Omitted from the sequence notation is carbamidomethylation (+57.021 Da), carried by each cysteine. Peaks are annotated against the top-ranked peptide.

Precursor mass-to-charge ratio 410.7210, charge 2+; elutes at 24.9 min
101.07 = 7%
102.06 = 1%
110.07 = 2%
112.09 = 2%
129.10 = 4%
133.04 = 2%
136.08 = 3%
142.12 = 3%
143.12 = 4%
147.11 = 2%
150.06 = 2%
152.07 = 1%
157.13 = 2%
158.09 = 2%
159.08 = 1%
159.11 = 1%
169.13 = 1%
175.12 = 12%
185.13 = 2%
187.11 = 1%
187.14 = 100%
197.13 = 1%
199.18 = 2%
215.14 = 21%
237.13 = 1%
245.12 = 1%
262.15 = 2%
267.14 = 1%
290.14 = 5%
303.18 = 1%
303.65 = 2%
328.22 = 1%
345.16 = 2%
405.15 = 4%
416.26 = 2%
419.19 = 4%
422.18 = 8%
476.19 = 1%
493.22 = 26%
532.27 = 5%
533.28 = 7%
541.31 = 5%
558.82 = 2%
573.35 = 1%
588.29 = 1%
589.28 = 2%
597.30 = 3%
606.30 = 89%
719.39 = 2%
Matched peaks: 112.09 is imm(R-NH3) | 133.04 is imm(C(cam)) | 157.13 is internal LA-CO | 158.09 is y1-NH3 | 175.12 is y1 | 185.13 is internal LA | 187.14 is a2 | 197.13 is b2-H2O | 215.14 is b2 | 245.12 is y2-NH3 | 262.15 is y2 | 303.65 is y5^2+ | 328.22 is b3 | 345.16 is internal LAC | 405.15 is y3-NH3 | 422.18 is y3 | 476.19 is y4-NH3 | 493.22 is y4 | 588.29 is y5-H2O | 589.28 is y5-NH3 | 606.30 is y5 | 719.39 is y6
First choice: TILACSR (very high)
Modified residues: only the fixed ones
Precursor mass error: +0.2 ppm
Share of listed intensity explained: 80%
Backbone bonds with an ion: 6 of 6
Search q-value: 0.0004
Precursor neutral mass: 819.427 Da
Stretches of unproven order: none

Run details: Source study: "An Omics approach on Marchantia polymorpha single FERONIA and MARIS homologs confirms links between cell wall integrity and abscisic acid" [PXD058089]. The sample derives from Marchantia polymorpha. Recorded for this sample: run type: fraction series; material: thallus with rhizoids; pooled conditions: Tak-1, Tak-2, Mpfer-1, Mpmri-1; extract: strong cation exchange fractionation; fraction: SCX fraction 7. Proteins were subjected to digestion with trypsin. The measurements used Q Exactive Plus as the mass spectrometer and HCD for fragmentation.